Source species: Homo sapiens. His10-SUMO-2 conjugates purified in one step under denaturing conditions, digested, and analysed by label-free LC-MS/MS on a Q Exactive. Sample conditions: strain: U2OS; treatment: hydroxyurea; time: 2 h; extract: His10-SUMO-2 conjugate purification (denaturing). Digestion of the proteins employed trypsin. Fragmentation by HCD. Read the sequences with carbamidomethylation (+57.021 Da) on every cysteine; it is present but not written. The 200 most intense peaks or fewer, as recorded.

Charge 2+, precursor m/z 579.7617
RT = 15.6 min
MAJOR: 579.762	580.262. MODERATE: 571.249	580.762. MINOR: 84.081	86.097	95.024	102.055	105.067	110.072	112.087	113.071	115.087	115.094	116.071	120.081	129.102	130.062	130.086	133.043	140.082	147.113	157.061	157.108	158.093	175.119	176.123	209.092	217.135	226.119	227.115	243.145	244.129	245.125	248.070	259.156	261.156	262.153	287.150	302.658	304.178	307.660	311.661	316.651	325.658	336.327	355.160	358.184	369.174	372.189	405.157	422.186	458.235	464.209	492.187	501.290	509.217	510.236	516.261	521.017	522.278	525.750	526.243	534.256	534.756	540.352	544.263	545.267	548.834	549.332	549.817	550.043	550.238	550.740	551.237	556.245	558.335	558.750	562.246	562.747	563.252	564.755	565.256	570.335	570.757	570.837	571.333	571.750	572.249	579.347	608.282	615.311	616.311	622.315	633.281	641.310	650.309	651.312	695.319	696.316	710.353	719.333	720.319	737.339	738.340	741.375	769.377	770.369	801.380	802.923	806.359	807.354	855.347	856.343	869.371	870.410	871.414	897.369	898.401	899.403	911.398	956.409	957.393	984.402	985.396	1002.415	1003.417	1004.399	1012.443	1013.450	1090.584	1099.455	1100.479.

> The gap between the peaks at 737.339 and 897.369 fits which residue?
The residue matching the gap of 160.030 is cysteine (C) with carbamidomethylation, residue mass 160.031.

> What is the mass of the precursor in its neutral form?
1157.509 Da, found by subtracting 1.00728 from the m/z and multiplying the difference by 2.

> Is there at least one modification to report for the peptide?
The answer is no.

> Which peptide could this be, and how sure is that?
RFCSVSCSR 0.99

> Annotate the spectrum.
112.087 -> imm R-NH3 | 120.081 -> imm F | 133.043 -> imm C(cam) | 157.108 -> y_1-H2O | 158.093 -> y_1-NH3 | 175.119 -> y_1 | 176.123 -> y_1 isotope | 245.125 -> y_2-NH3 | 248.070 -> int CS | 262.153 -> y_2 | 287.150 -> b_2-NH3 | 304.178 -> b_2 | 316.651 -> b_5-H2O²⁺ | 325.658 -> b_5²⁺ | 369.174 -> b_6²⁺ | 405.157 -> y_3-NH3 | 422.186 -> y_3 | 464.209 -> b_3 | 492.187 -> y_4-NH3 | 509.217 -> y_4 | 570.757 -> parent-H2O²⁺ | 571.249 -> parent-NH3²⁺ | 571.750 -> parent-NH3²⁺ isotope | 572.249 -> parent-NH3²⁺ 2nd isotope | 579.762 -> parent²⁺ | 580.262 -> parent²⁺ isotope | 580.762 -> parent²⁺ 2nd isotope | 608.282 -> y_5 | 622.315 -> a_5 | 633.281 -> b_5-NH3 | 650.309 -> b_5 | 651.312 -> b_5 isotope | 695.319 -> y_6 | 696.316 -> y_6 isotope | 719.333 -> b_6-H2O | 720.319 -> b_6-NH3 | 737.339 -> b_6 | 738.340 -> b_6 isotope | 855.347 -> y_7 | 897.369 -> b_7 | 956.409 -> a_8 | 984.402 -> b_8 | 985.396 -> b_8 isotope | 1002.415 -> y_8 | 1003.417 -> y_8 isotope

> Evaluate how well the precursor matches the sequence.
The deviation from the calculated m/z of 579.7608 is +1.6 ppm.

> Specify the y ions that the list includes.
y1, y2, y3, y4, y5, y6, y7 and y8.

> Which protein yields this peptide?
MBT domain-containing protein 1 (MBTD1, Q05BQ5), residues 72 to 80; the same sequence is also encoded elsewhere (other genes: 1).